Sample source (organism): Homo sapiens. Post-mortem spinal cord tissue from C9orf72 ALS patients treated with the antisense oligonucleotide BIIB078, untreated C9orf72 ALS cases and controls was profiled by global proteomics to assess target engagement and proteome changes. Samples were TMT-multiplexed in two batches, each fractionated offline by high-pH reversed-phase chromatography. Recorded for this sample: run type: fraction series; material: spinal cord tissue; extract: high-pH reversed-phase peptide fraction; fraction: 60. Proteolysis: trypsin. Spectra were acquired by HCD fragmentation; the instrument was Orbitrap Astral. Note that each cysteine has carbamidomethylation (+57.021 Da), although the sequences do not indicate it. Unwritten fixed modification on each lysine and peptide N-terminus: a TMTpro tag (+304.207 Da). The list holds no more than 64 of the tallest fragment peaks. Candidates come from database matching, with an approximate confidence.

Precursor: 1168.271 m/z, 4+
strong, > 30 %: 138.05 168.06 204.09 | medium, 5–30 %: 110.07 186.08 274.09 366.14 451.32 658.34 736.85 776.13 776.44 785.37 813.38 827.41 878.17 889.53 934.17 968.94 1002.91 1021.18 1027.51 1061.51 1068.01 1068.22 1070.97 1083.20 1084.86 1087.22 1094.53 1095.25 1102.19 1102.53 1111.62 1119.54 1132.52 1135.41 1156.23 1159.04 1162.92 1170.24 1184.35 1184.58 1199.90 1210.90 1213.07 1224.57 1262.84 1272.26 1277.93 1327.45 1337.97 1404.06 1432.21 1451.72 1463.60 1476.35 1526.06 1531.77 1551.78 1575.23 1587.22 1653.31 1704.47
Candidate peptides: unassigned